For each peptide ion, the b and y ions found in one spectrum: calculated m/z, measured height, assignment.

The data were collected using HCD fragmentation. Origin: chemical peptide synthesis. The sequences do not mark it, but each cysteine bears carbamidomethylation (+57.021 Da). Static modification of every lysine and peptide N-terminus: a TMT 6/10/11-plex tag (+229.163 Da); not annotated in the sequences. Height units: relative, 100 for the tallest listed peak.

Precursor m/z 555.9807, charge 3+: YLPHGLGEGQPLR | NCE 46
m/z 175.119: 15 "y(1)"
m/z 370.718: 10 "b(4)++"
m/z 385.256: 6 "y(3)"
m/z 393.234: 60 "b(1)"
m/z 399.229: 8 "b(5)++"
m/z 484.282: 2 "b(7)++"
m/z 506.318: 100 "b(2)"
m/z 570.336: 10 "y(5)"
m/z 603.370: 8 "b(3)"
m/z 699.378: 2 "y(6)"
m/z 740.429: 1 "b(4)"
m/z 756.400: 11 "y(7)"
m/z 869.484: 4 "y(8)"
m/z 926.505: 11 "y(9)"
m/z 1063.564: 2 "y(10)"

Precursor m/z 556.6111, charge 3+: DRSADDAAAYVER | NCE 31
m/z 175.119: 38 "y(1)"
m/z 251.153: 4 "b(2)++"
m/z 283.650: 1 "y(4)++"
m/z 294.669: 4 "b(3)++"
m/z 304.162: 2 "y(2)"
m/z 345.197: 3 "b(1)"
m/z 387.701: 71 "b(5)++"
m/z 403.230: 6 "y(3)"
m/z 445.214: 100 "b(6)++"
m/z 480.733: 6 "b(7)++"
m/z 516.251: 14 "b(8)++"
m/z 551.770: 30 "b(9)++"
m/z 566.293: 12 "y(4)"
m/z 633.302: 29 "b(10)++"
m/z 637.330: 16 "y(5)"
m/z 662.318: 5 "y(12)++"
m/z 682.836: 13 "b(11)++"
m/z 708.367: 11 "y(6)"
m/z 747.357: 16 "b(12)++"
m/z 779.405: 34 "y(7)"
m/z 894.432: 22 "y(8)"
m/z 1080.496: 2 "y(10)"
m/z 1102.533: 2 "b(9)"
m/z 1265.596: 2 "b(10)"

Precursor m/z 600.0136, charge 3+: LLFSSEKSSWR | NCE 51
m/z 175.119: 71 "y(1)"
m/z 343.254: 100 "b(1)"
m/z 361.198: 14 "y(2)"
m/z 448.230: 9 "y(3)"
m/z 456.338: 63 "b(2)"
m/z 535.262: 9 "y(4)"
m/z 603.407: 22 "b(3)"
m/z 690.439: 15 "b(4)"
m/z 777.471: 5 "b(5)"
m/z 906.513: 6 "b(6)"
m/z 1108.595: 3 "y(7)"

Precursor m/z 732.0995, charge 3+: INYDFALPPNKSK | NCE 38
m/z 343.254: 16 "b(1)"
m/z 376.276: 7 "y(1)"
m/z 410.786: 2 "y(3)++"
m/z 457.297: 12 "b(2)"
m/z 463.308: 7 "y(2)"
m/z 467.808: 2 "y(4)++"
m/z 516.334: 17 "y(5)++"
m/z 564.861: 100 "y(6)++"
m/z 620.361: 5 "b(3)"
m/z 621.403: 5 "y(7)++"
m/z 656.921: 1 "y(8)++"
m/z 730.456: 4 "y(9)++"
m/z 735.387: 34 "b(4)"
m/z 820.566: 2 "y(3)"
m/z 866.495: 1 "b(11)++"
m/z 882.456: 19 "b(5)"
m/z 926.522: 3 "y(12)++"
m/z 934.609: 3 "y(4)"
m/z 953.493: 31 "b(6)"
m/z 1031.661: 14 "y(5)"
m/z 1066.577: 14 "b(7)"
m/z 1128.714: 22 "y(6)"
m/z 1241.798: 1 "y(7)"

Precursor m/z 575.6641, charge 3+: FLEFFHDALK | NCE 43
m/z 376.276: 44 "y(1)"
m/z 377.239: 26 "b(1)"
m/z 406.745: 7 "y(5)++"
m/z 489.360: 24 "y(2)"
m/z 490.323: 24 "b(2)"
m/z 525.784: 2 "b(6)++"
m/z 560.397: 45 "y(3)"
m/z 583.298: 16 "b(7)++"
m/z 618.816: 2 "b(8)++"
m/z 619.365: 100 "b(3)"
m/z 675.424: 46 "y(4)"
m/z 766.434: 60 "b(4)"
m/z 812.483: 8 "y(5)"
m/z 913.502: 22 "b(5)"

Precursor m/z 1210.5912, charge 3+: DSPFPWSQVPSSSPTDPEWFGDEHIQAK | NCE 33
m/z 345.197: 14 "b(1)"
m/z 376.276: 24 "y(1)"
m/z 413.261: 11 "y(5)++"
m/z 432.229: 17 "b(2)"
m/z 447.313: 23 "y(2)"
m/z 477.782: 8 "y(6)++"
m/z 529.282: 1 "b(3)"
m/z 535.296: 2 "y(7)++"
m/z 563.806: 14 "y(8)++"
m/z 575.371: 54 "y(3)"
m/z 676.350: 94 "b(4)"
m/z 688.456: 30 "y(4)"
m/z 730.380: 26 "y(10)++"
m/z 773.403: 2 "b(5)"
m/z 794.901: 3 "y(11)++"
m/z 825.514: 16 "y(5)"
m/z 843.428: 100 "y(12)++"
m/z 900.941: 6 "y(13)++"
m/z 954.557: 13 "y(6)"
m/z 959.482: 19 "b(6)"
m/z 999.992: 20 "y(15)++"
m/z 1043.508: 5 "y(16)++"
m/z 1046.514: 11 "b(7)"
m/z 1069.584: 6 "y(7)"
m/z 1087.024: 3 "y(17)++"
m/z 1126.605: 27 "y(8)"
m/z 1130.540: 1 "y(18)++"
m/z 1174.573: 33 "b(8)"
m/z 1179.066: 21 "y(19)++"
m/z 1228.600: 3 "y(20)++"
m/z 1273.674: 74 "y(9)"
m/z 1457.726: 2 "b(11)"
m/z 1459.753: 6 "y(10)"
m/z 1477.712: 1 "y(24)++"
m/z 1544.758: 2 "b(12)"
m/z 1631.790: 4 "b(13)"
m/z 1685.849: 12 "y(12)"
m/z 1944.918: 3 "b(16)"
m/z 1998.976: 1 "y(15)"

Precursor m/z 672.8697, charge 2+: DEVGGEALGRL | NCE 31
m/z 345.197: 50 "b(1)"
m/z 474.240: 50 "b(2)"
m/z 529.346: 100 "y(5)"
m/z 607.322: 100 "b(10)++"
m/z 816.394: 100 "b(6)"
m/z 887.431: 50 "b(7)"
m/z 1000.542: 100 "y(10)"